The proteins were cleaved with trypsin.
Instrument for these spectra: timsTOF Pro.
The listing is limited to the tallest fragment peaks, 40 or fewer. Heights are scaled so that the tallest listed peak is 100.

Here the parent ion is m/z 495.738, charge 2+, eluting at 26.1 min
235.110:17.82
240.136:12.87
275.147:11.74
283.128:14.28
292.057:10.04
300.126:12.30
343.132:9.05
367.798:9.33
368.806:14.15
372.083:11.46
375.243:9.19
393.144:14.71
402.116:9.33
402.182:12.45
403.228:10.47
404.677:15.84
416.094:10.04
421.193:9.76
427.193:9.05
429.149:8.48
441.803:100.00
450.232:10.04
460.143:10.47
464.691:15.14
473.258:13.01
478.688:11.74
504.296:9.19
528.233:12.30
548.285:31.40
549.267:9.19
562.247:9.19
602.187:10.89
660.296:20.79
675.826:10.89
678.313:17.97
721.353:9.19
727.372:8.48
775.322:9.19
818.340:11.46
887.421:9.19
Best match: DNNVEMIR (low)
Measured neutral mass: 989.461 Da
Marked peaks: y4 at 548.285